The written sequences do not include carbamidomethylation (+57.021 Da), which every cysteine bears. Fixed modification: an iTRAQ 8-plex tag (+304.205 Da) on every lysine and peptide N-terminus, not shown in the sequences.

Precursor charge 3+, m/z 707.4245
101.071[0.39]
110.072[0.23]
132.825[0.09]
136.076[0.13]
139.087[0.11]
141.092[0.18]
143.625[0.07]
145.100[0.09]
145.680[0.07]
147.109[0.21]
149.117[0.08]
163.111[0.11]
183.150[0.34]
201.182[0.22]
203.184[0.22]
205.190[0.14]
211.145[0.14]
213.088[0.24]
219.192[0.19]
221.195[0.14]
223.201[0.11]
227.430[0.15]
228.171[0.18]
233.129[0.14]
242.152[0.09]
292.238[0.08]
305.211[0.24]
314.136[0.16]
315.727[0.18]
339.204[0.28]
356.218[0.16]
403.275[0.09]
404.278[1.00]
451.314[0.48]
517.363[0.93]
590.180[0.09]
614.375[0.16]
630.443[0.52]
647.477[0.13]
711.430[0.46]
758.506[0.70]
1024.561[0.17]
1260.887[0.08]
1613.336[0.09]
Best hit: VILQPLQPDTPYK
Conf.: high
PTMs: only the fixed ones
Monoisotopic mass: 2119.2503 Da
Measured neutral mass: 2119.252 Da
Termini: one end was not made by the enzyme
Order taken from the database: P5-Q7, P8-T10
Peak identities: imm. Q (101.071) | imm. Y (136.076) | int(PL-CO) (183.150) | int(PL) (211.145) | whole tag (305.211) | y3²⁺ (356.218) | b1 (404.278) | y1 (451.314) | b2 (517.363) | y2 (614.375) | b3 (630.443) | y3 (711.430) | b4 (758.506) | y6 (1024.561)

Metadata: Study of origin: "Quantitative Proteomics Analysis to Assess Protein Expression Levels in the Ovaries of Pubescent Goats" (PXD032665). Organism of origin: Capra hircus. Protease: trypsin. The mass spectrometer was Q Exactive HF.